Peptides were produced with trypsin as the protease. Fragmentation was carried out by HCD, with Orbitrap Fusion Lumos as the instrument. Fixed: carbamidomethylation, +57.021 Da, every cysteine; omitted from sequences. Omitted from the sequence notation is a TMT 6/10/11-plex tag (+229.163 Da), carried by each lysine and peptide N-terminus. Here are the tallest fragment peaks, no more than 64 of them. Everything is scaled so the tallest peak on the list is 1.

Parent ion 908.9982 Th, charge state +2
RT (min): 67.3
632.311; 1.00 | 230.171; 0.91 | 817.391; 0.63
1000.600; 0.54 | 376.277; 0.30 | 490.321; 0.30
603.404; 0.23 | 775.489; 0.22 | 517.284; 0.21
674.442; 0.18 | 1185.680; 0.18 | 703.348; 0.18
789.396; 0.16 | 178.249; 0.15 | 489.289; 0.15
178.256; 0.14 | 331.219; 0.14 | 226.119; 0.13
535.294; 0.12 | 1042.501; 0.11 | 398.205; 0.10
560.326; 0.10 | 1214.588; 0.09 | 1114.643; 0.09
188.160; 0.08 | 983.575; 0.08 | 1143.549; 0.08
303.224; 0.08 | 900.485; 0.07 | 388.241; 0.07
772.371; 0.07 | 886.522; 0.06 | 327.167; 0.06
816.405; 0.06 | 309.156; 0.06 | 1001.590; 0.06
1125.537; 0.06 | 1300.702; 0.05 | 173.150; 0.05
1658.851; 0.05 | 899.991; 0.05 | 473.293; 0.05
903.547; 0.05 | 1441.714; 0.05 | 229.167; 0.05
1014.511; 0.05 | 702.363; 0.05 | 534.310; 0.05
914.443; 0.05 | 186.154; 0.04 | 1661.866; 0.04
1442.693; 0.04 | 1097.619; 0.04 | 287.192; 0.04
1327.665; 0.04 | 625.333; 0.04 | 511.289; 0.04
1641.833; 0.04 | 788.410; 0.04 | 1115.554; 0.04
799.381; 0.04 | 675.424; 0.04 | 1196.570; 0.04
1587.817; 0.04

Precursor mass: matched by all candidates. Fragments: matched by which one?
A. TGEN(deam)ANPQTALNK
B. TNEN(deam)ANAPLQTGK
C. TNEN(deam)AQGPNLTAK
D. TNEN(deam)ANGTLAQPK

A

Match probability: 0.99
Assigned peaks: b4 at 632.311, cleaved tag at 230.171, b6 at 817.391, y7 at 1000.600, y1 at 376.277, y2 at 490.321, y3 at 603.404, y5 at 775.489, b3 at 517.284, y4 at 674.442, y9 at 1185.680, b5 at 703.348, a6 at 789.396, a3 at 489.289, b1 at 331.219, internal PQ at 226.119, b8 at 1042.501, internal PQTA at 398.205, b10 at 1214.588, y8 at 1114.643, y7-NH3 at 983.575, b9 at 1143.549, a1 at 303.224, precursor-NH3++ at 900.485, b2 at 388.241, y6-NH3 at 886.522, internal PQT at 327.167, internal PQT-H2O at 309.156, b9-H2O at 1125.537, y10 at 1300.702, precursor-H2O++ at 899.991, y2-NH3 at 473.293, y6 at 903.547, b12 at 1441.714, a8 at 1014.511, b7 at 914.443, y8-NH3 at 1097.619, b11 at 1327.665, internal PQTALN at 625.333, internal PQTAL at 511.289, a9 at 1115.554, b6-H2O at 799.381, b10-H2O at 1196.570